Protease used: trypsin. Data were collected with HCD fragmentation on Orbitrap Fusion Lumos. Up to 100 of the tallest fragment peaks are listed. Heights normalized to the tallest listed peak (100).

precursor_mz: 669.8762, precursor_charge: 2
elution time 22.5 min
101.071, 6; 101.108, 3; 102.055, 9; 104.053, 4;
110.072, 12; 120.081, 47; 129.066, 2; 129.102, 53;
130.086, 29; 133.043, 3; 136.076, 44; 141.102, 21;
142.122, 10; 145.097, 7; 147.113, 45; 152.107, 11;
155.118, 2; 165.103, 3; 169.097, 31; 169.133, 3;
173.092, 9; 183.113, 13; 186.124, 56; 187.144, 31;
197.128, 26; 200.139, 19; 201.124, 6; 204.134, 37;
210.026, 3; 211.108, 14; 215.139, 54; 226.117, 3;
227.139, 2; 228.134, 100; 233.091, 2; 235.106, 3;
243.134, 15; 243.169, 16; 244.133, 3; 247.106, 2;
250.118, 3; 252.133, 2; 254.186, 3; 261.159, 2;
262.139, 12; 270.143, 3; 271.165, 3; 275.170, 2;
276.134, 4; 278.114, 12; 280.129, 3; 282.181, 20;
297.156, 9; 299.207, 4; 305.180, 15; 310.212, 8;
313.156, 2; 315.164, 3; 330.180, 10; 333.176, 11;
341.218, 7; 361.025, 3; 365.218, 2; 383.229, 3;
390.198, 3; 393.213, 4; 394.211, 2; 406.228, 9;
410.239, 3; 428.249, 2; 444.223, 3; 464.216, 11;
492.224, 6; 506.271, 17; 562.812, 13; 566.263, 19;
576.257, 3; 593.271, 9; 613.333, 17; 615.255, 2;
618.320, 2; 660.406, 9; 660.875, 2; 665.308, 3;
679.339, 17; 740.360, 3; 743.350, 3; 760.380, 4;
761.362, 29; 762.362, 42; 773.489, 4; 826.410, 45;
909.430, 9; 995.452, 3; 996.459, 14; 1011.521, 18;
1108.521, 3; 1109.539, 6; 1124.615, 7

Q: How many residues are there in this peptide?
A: 11 residues in total.

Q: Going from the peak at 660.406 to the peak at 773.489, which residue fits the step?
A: Subtraction gives 113.083, which matches the residue mass of leucine or isoleucine (L/I) (113.084).

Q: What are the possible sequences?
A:
1. LTLK[Carbamidomethyl]FIC[Carbamidomethyl]TTGK [0.90]

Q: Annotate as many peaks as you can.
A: 147.11 [y1+] | 204.13 [y2+] | 305.18 [y3+] | 406.23 [y4+] | 566.26 [y5+] | 679.34 [y6+] | 826.41 [y7+] | 1011.52 [y8+] | 506.27 [y8++] | 1124.62 [y9+] | 562.81 [y9++] | 613.33 [y10++] | 215.14 [b2+] | 660.41 [b5+] | 773.49 [b6+] | 129.10 [y1-H2O+] | 130.09 [y1-NH3+] | 186.12 [y2-H2O+] | 197.13 [b2-H2O+] | 310.21 [b3-H2O+] | 187.14 [a2+] | 660.88 [precursor-H2O++] | 101.11 [imm(K)] | 120.08 [imm(F)] | 133.04 [imm(C(cam))]

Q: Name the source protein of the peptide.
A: Green fluorescent protein (GFP, P42212, Aequorea victoria), residues 42 to 52.